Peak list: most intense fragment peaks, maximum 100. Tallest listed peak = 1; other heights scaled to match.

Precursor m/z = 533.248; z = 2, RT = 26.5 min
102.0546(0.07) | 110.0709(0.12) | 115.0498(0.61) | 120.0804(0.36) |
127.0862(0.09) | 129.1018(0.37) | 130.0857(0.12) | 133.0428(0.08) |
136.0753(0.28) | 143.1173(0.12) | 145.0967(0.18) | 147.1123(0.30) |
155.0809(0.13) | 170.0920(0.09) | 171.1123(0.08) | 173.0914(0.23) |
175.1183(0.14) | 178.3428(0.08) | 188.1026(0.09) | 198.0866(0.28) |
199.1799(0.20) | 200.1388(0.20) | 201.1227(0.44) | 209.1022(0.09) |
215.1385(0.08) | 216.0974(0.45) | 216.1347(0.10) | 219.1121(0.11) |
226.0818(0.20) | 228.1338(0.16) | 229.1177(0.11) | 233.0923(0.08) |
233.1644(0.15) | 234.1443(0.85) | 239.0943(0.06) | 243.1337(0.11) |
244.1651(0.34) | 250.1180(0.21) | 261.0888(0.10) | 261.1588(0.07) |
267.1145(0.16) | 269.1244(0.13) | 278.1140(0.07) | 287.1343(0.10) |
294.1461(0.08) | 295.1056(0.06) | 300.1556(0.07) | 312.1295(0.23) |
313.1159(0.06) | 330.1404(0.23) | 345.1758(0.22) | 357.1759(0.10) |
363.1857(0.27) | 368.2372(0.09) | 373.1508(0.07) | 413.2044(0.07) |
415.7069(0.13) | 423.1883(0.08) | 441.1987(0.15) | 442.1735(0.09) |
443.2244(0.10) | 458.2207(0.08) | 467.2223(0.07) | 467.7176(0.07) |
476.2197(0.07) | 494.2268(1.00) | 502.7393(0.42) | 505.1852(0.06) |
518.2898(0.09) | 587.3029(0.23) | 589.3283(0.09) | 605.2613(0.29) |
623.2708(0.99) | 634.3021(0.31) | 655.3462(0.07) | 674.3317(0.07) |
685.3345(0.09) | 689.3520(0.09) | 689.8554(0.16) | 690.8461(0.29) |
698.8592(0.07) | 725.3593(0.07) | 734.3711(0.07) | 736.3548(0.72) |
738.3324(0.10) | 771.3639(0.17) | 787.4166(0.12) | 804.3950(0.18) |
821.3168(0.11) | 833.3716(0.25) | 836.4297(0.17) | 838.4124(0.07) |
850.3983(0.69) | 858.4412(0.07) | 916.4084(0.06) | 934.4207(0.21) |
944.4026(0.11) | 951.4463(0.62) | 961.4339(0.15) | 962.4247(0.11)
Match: [+43.0058]-ATNLEMESK
Match probability: 90%
Mods: carbamylation on the N-terminus; Elemental formula: C42H72N12O18S; Share of listed intensity explained: 53%; Bonds covered: 8 of 8; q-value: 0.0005; Protein: ATP synthase subunit beta, chloroplastic (atpB, P19366); Residues: 487-495; Taxon: Arabidopsis thaliana; Neutral mass: 1064.481 Da; Stretches of unproven order: none
What each peak is: 494.2268 (y4+); 623.2708 (y5+); 234.1443 (y2+); 736.3548 (y6+); 850.3983 (y7+); 951.4463 (y8+); 115.0498 (b1+); 216.0974 (b2+); 129.1018 (y1-H2O+); 147.1123 (y1+); 605.2613 (y5-H2O+); 198.0866 (b2-H2O+); 363.1857 (y3+); 833.3716 (y7-NH3+); 330.1404 (b3+); 312.1295 (b3-H2O+); 345.1758 (y3-H2O+); 934.4207 (y8-NH3+); 200.1388 (internal-NL-CO); 228.1338 (internal-NL); 130.0857 (y1-NH3+); 243.1337 (internal-LE); 216.1347 (y2-H2O+); 261.0888 (internal-EM); 443.2244 (b4+); 357.1759 (internal-NLE); 188.1026 (a2+); 215.1385 (internal-LE-CO); 458.2207 (internal-TNLE); 467.7176 (y8-NH3++); 102.0546 (Imm-E); 476.2197 (y8++); 467.2223 (y8-H2O++); 313.1159 (b3-NH3+)

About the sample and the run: Source species: Arabidopsis thaliana. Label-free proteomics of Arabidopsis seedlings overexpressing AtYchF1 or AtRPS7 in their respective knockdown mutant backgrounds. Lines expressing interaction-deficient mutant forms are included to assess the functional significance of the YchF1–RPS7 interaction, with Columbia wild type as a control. Recorded for this sample: material: whole seedlings; time: 11 days old. Proteolysis was carried out with trypsin. Setup: Orbitrap Fusion Lumos, HCD.